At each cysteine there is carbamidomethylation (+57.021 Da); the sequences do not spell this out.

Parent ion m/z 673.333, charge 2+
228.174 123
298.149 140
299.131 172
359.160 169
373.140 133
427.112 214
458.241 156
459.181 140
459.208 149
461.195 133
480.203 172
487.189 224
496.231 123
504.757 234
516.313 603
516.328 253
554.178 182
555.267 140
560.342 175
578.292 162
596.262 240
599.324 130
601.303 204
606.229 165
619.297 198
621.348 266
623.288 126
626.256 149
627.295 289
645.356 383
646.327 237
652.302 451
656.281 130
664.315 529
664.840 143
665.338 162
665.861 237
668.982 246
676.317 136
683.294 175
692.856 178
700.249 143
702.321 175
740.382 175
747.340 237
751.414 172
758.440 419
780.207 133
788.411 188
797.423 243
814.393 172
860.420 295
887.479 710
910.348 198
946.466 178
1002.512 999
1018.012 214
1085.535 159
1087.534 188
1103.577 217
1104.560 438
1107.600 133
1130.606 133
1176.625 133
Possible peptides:
* GNATDELEDILR - 0.99
Modified residues: none
Theoretical neutral mass: 1344.6521 Da
Intensity explained: 26%
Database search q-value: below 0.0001
Neutral mass: 1344.651 Da
Residues whose order the peaks leave open: G1-T4, D9-R12
Annotated peaks:
228.174 123 ?
298.149 140 ?
299.131 172 ?
359.160 169 ?
373.140 133 ?
427.112 214 ?
458.241 156 ?
459.181 140 b5
459.208 149 int TDEL
461.195 133 ?
480.203 172 ?
487.189 224 ?
496.231 123 ?
504.757 234 ?
516.313 603 y4
516.328 253 ?
554.178 182 ?
555.267 140 ?
560.342 175 ?
578.292 162 ?
596.262 240 ?
599.324 130 ?
601.303 204 ?
606.229 165 ?
619.297 198 ?
621.348 266 ?
623.288 126 ?
626.256 149 ?
627.295 289 ?
645.356 383 y5
646.327 237 ?
652.302 451 ?
656.281 130 ?
664.315 529 ?
664.840 143 ?
665.338 162 ?
665.861 237 ?
668.982 246 ?
676.317 136 ?
683.294 175 b7-H2O
692.856 178 ?
700.249 143 ?
702.321 175 ?
740.382 175 ?
747.340 237 ?
751.414 172 ?
758.440 419 y6
780.207 133 ?
788.411 188 ?
797.423 243 ?
814.393 172 ?
860.420 295 ?
887.479 710 y7
910.348 198 ?
946.466 178 ?
1002.512 999 y8
1018.012 214 ?
1085.535 159 y9-H2O
1087.534 188 ?
1103.577 217 ?
1104.560 438 ?
1107.600 133 ?
1130.606 133 ?
1176.625 133 ?

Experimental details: This sample is of Flavobacterium johnsoniae origin. Experimental condition: medium: CYE medium. Digestion enzyme: trypsin. Note that the instrument was timsTOF Pro.